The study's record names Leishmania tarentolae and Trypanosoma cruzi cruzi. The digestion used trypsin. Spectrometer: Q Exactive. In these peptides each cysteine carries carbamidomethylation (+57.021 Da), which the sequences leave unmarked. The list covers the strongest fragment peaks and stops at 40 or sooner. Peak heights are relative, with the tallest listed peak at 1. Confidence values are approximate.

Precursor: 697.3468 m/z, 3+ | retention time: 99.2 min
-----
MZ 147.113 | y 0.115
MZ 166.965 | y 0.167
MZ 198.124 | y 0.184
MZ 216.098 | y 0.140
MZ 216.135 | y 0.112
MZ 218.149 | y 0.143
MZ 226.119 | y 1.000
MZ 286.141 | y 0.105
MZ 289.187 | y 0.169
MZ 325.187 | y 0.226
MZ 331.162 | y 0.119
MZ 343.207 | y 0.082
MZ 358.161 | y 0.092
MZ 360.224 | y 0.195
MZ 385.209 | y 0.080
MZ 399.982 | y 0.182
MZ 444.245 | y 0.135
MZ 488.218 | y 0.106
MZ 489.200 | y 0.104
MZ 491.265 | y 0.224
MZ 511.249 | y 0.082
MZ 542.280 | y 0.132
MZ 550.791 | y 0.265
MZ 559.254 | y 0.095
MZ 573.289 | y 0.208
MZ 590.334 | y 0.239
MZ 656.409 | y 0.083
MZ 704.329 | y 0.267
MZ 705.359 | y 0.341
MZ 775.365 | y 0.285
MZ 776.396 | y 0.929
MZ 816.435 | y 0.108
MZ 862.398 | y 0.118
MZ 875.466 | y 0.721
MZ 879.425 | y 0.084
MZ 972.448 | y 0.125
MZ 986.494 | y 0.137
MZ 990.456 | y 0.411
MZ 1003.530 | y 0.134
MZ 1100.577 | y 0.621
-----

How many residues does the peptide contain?
20 amino acid residues.

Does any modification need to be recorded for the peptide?
No, none.

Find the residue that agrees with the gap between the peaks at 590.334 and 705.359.
Subtraction gives 115.025, which matches the residue mass of aspartate (D) (115.027).

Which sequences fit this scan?
1) SKDIEMASQPQVADVMAAAK, 99%

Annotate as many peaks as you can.
226.119 QP internal, 776.396 y8, 875.466 y9, 1100.577 y11, 990.456 b9, 705.359 y7, 775.365 b7, 704.329 b6, 550.791 y11++, 590.334 y6, 325.187 PQV internal, 491.265 y5, 573.289 b5, 360.224 y4, 198.124 b2-H2O, 289.187 y3, 218.149 y2, 216.098 SQ internal, 986.494 y10-NH3, 444.245 b4, 1003.530 y10, 542.280 y11-NH3++, 331.162 b3, 862.398 b8, 147.113 y1, 216.135 b2, 286.141 VAD internal, 489.200 DIEM internal, 358.161 DIE internal, 511.249 PQVAD internal, 385.209 VADV internal

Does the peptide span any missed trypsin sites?
1 missed: after K2.

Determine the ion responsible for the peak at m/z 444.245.
The peak at m/z 444.245 is b4: the first 4 residues (SKDI), charge 1+.